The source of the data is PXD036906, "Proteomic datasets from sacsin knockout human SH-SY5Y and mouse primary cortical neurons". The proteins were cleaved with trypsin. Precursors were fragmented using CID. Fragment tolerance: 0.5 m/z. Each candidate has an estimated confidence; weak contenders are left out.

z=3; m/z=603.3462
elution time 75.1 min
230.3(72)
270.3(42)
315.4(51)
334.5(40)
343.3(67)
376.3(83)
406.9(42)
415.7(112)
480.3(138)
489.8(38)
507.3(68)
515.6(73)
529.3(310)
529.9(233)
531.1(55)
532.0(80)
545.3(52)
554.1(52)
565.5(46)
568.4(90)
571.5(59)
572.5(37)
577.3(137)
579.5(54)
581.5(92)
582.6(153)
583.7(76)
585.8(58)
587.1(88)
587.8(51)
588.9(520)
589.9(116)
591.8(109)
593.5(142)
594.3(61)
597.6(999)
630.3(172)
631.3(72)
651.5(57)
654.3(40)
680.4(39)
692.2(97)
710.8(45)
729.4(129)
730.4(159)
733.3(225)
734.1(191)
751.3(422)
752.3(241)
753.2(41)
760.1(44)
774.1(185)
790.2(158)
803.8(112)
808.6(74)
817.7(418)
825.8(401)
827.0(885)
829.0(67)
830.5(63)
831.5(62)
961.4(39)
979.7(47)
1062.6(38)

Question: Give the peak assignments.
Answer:
precursor-H2O+++ 597.6
y7+ 751.3
b14++ 817.7
b8++ 529.3
y7+ iso1 752.3
y14++ or y7-H2O+ 733.3
b13++ 774.1
b4+ 630.3
b12++ 730.4
b5+ 729.4
b6++ 415.7
y7++ 376.3
b4+ iso1 631.3
y5+ 507.3
b1+ 343.3
b6+ 830.5
b10++ 651.5
y6+ 654.3
y9++ 489.8

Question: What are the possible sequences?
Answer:
1. [+229.1629]-LTSVVTARPFGTSSR [99%]

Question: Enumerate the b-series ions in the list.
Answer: b1, b4, b5, b6, b8, b10, b12, b13 and b14.

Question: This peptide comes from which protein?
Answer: LIM domain only 7 (Lmo7, A0AAQ4VMW3), residues 903 to 917.

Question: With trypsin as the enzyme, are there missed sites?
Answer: None were missed.

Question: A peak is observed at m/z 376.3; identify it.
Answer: The peak at m/z 376.3 is the ion y7++, which here means the last 7 residues (PFGTSSR), charge 2+.